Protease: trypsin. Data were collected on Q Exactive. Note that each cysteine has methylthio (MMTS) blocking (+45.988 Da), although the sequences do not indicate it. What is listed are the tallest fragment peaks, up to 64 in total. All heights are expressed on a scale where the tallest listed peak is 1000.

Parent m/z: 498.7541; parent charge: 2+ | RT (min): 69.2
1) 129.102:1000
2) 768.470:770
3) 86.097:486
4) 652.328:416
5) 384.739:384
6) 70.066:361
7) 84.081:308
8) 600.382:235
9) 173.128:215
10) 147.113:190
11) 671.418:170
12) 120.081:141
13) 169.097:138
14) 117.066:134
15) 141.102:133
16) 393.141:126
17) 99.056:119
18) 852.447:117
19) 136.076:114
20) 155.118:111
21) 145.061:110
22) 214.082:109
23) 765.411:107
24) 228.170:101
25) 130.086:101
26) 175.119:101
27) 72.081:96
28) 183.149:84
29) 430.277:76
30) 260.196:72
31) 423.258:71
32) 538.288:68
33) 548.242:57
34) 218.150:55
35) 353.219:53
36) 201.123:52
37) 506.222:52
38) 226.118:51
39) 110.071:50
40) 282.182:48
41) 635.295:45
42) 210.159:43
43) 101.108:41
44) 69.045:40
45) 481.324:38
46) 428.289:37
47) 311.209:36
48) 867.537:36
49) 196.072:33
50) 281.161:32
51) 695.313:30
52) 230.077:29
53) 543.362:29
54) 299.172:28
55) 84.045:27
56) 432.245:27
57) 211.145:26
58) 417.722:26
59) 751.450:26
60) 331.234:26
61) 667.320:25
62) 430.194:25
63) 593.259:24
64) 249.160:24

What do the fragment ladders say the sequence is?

From precursor m/z 498.7541 and charge 2+, the neutral mass comes to 995.494 Da.

y series, reading in from the C-terminus, initial value water plus a proton (19.018):
y1 147.113: +128.095 = K
y2 260.196: +113.083 = L/I
y3 423.258: +163.062 = Y
y4 538.288: +115.030 = D
y5 652.328: +114.040 = N
y6 765.411: +113.083 = L/I
y7 852.447: +87.036 = S
From the last y ion to the intact peptide (MH+): 144.05 = a gap that may be G + S (this step gives no order)

Reading, N- to C-terminus: <gap 144.05>SLNDYLK (unresolved stretches are given as masses). L = Leu or Ile.

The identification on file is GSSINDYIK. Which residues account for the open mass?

- GS: calculated 144.053, observed 144.05
The whole peptide comes to 995.492 Da, against 995.494 measured.

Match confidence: high
Labelled peaks:
84.081 immonium K-NH3
86.097 immonium L/I
101.108 immonium K
117.066 a2
129.102 y1-H2O
130.086 y1-NH3
136.076 immonium Y
145.061 b2
147.113 y1
214.082 b3-H2O
260.196 y2
393.141 internal NDY
417.722 y7-H2O 2+
423.258 y3
430.194 internal SIND
506.222 internal INDY
538.288 y4
652.328 y5
765.411 y6
852.447 y7
Another precursor seems to contribute: KVPAGLAALR, charge 2, m/z 498.32; its peaks: y1 175.119, b2 228.170, y4 430.277, y5 543.362, y6 600.382, y7 671.418, y8 768.470, y9 867.537